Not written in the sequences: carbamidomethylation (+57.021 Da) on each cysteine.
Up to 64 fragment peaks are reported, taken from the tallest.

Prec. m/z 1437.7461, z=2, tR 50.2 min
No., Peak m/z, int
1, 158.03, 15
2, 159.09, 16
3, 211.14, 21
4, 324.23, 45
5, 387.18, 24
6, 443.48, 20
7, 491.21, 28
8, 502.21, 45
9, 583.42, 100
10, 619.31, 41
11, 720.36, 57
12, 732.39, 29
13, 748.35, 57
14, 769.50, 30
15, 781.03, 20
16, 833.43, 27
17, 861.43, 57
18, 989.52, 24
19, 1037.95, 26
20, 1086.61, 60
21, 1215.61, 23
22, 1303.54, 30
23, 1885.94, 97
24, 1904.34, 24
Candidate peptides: {"(ac)-SKEDFVIKPEAAGASTDTSEWPLLLK": 0.90}
PTMs: acetylation on the N-terminus | Monoisotopic mass: 2873.4699 Da | Precursor error: +2.7 ppm | Intensity explained: 69% | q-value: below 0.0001 | Protein match: H/ACA ribonucleoprotein complex subunit CBF5 (CBF5, P33322) | Position in protein: 2-27 | Taxon: Saccharomyces cerevisiae | Precursor neutral mass: 2873.478 Da | Residues whose order the peaks leave open: S1-E3, F5-V6, P9-E10, A11-D17, T18-E20, P22-K26
Explained peaks: 159.09: immonium W, 211.14: internal-PL, 324.23: internal-PLL, 387.18: b3, 491.21: internal-EDFV, 502.21: b4, 583.42: y5, 748.35: b6, 769.50: y6, 861.43: b7, 989.52: b8, 1086.61: y9, 1215.61: b10, 1885.94: y18

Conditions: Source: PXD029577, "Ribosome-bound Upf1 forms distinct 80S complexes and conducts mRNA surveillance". Sampled organism(s): Saccharomyces cerevisiae. Conditions of this sample: method: Orbitrap Fusion Lumos, C-terminal FLAG tag dataset. The peptides come from proteins digested with trypsin.